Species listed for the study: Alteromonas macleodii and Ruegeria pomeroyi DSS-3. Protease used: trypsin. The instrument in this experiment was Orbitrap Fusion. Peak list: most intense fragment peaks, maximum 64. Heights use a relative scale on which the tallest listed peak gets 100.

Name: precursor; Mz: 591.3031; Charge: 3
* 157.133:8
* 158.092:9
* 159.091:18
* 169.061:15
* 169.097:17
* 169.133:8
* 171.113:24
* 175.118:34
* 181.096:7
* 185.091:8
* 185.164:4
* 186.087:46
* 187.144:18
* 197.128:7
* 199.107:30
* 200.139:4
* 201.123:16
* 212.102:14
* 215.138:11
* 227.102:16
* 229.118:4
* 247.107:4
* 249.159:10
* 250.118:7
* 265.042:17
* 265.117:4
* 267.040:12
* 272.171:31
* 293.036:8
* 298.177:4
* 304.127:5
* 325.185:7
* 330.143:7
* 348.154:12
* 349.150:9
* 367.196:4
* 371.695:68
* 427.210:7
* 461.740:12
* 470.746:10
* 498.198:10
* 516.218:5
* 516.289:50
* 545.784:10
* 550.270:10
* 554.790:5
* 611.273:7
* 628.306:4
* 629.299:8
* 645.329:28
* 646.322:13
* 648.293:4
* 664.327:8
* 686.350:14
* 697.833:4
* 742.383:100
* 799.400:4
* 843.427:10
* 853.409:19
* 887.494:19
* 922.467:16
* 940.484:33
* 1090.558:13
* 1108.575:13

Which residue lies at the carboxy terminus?
Residue: arginine (R).

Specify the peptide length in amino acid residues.
It has 17 residues.

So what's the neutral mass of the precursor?
Neutral mass: 1770.887 Da; formula: (m/z − 1.00728) × 3.

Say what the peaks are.
175.118 y1 | 516.289 y5 | 645.329 y6 | 742.383 y7 | 371.695 y7(2+) | 843.427 y8 | 940.484 y9 | 470.746 y9(2+) | 1108.575 y11 | 554.790 y11(2+) | 186.087 b2 | 349.150 b3 | 664.327 b6 | 628.306 y6-17 | 922.467 y9-18 | 461.740 y9-18(2+) | 1090.558 y11-18 | 545.784 y11-18(2+) | 169.061 b2-17 | 646.322 b6-18 | 158.092 a2 | 169.097 int(PA) | 171.113 int(GL) | 181.096 int(PT-18) | 187.144 int(TL-28) | 197.128 int(TL-18) | 199.107 int(PT) | 215.138 int(TL) | 227.102 int(PE) | 247.107 int(YT-18) | 265.117 int(YT) | 367.196 int(PAPT)

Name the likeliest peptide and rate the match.
ANYTTLPAPTPEGGLNR
How sure: 0.99